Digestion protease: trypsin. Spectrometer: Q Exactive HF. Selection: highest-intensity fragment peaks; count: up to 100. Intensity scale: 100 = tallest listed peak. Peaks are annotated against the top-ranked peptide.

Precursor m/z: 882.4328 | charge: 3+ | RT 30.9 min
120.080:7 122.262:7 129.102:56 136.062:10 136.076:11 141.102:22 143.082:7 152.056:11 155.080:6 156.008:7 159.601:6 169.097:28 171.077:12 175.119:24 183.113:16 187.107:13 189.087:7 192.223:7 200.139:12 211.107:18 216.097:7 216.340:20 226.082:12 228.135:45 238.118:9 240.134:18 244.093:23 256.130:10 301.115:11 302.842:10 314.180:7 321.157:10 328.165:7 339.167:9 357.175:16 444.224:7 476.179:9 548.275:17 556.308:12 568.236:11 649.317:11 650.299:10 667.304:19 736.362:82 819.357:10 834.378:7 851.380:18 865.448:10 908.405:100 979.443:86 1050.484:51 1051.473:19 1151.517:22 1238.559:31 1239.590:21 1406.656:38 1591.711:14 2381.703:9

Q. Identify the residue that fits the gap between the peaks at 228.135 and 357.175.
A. The two peaks differ by 129.040; this matches glutamate (E), residue mass 129.043.

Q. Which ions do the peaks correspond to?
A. 141.102 = int PA-CO | 143.082 = int AA | 169.097 = int PA | 171.077 = int ST-H2O | 175.119 = y1 | 189.087 = int ST | 200.139 = a2 | 211.107 = b2-NH3 | 216.097 = int NE-CO | 226.082 = int NE-H2O | 228.135 = b2 | 238.118 = int PAS-H2O | 244.093 = int NE | 256.130 = int PAS | 301.115 = int NEG | 314.180 = int KGQ | 339.167 = b3-H2O | 357.175 = b3 | 444.224 = y4-NH3 | 548.275 = y5 | 568.236 = b6-NH3 | 649.317 = y6 | 667.304 = b7-NH3 | 736.362 = y7 | 851.380 = y8 | 908.405 = y9 | 979.443 = y10 | 1050.484 = y11 | 1151.517 = y12 | 1238.559 = y13 | 1406.656 = y15 | 1591.711 = y17

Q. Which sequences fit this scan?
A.
- INEGNGVIEKGQPASTAAGDSTSNATR	almost certain

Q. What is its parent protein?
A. Uncharacterized protein (ALT_1624, A0AAN4PDE8, Aspergillus lentulus), residues 137 to 163.

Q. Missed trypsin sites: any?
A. The count is 1, after K10.